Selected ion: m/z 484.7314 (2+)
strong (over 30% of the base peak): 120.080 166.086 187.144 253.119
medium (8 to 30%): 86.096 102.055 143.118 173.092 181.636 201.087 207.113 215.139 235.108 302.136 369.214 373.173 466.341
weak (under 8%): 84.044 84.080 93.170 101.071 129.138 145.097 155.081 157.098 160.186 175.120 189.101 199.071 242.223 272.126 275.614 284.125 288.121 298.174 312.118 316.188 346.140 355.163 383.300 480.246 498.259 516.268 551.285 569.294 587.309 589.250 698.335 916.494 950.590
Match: TLTAEAESF (confidence 99%)
Mods: none; Theoretical neutral mass: 967.4498 Da; Intensity explained: 80%; Backbone bonds with an ion: 6 of 8; Neutral mass: 967.448 Da; Termini: one end was not made by the enzyme; Stretches of unproven order: T1-L2, A4-E5
Peak annotations:
166.086 → y1
253.119 → y2
215.139 → b2
316.188 → b3
516.268 → b5
587.309 → b6
235.108 → y2-H2O
298.174 → b3-H2O
369.214 → b4-H2O
498.259 → b5-H2O
569.294 → b6-H2O
698.335 → b7-H2O
187.144 → a2
145.097 → TA-CO internal
155.081 → TA-H2O internal
173.092 → TA internal
201.087 → AE internal
272.126 → AEA internal
284.125 → TAE-H2O internal
288.121 → AES internal
302.136 → TAE internal
373.173 → TAEA internal
84.044 → imm(E-H2O)
86.096 → imm(L/I)
102.055 → imm(E)
120.080 → imm(F)

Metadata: Sample: Arabidopsis thaliana. Sample conditions: genotype: DCS1 overexpression (YFP tag); treatment: immunoprecipitation bait DCS1 (YFP tag). Proteolysis was carried out with trypsin. Fragmentation by HCD; spectra measured on Orbitrap Fusion.